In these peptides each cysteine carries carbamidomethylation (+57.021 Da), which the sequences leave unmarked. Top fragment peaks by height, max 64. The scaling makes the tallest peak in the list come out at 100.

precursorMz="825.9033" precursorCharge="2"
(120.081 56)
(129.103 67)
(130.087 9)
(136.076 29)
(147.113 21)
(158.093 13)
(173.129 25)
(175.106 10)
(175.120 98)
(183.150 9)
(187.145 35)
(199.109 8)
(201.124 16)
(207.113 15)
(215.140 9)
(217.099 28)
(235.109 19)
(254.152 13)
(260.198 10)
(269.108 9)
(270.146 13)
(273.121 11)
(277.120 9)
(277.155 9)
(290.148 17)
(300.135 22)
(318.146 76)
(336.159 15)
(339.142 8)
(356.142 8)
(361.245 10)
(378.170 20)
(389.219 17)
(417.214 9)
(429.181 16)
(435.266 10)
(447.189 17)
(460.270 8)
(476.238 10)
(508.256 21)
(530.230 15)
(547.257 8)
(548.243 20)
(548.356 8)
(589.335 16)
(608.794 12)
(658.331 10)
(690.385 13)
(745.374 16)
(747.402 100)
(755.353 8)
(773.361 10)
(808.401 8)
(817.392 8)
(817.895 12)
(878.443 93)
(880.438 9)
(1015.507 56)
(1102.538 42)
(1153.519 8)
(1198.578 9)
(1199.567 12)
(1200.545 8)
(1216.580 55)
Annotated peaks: 747.402 -> y7, 175.120 -> y1, 878.443 -> y8, 318.146 -> b3-H2O, 120.081 -> imm(F), 1015.507 -> y9, 1216.580 -> y11, 1102.538 -> y10, 217.099 -> b2-H2O, 173.129 -> internal TV-CO, 508.256 -> y9²⁺, 235.109 -> b2, 290.148 -> y2, 389.219 -> y3, 201.124 -> internal TV, 589.335 -> y5, 336.159 -> b3, 207.113 -> a2, 690.385 -> y6, 158.093 -> y1-NH3, 608.794 -> y11²⁺, 1199.567 -> y11-NH3, 817.895 -> precursor-NH3²⁺ 13C, 273.121 -> y2-NH3, 773.361 -> b7, 658.331 -> y12²⁺, 269.108 -> internal HM, 417.214 -> b4-H2O, 1198.578 -> y11-H2O, 339.142 -> internal NSH, 356.142 -> internal SHM, 755.353 -> b7-H2O, 817.392 -> precursor-NH3²⁺
Candidate: FSTVNSHMGTSLVDR
Reliability: confident, 99%
Molecular formula: C69H111N21O24S
Calculated mass: 1649.7832 Da
Share of listed intensity explained: 66%
Bond coverage: 12 of 14
Protein match: Putative hydroxylamine oxidoreductase hao (hao, Q1Q7J1)
Measured neutral mass: 1649.792 Da

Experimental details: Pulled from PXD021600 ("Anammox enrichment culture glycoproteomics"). The study covers Candidatus Kuenenia stuttgartensis and Candidatus Brocadia sapporoensis. The sample: material: enrichment culture biomass. Digestion was done with trypsin. Setup: Q Exactive, HCD.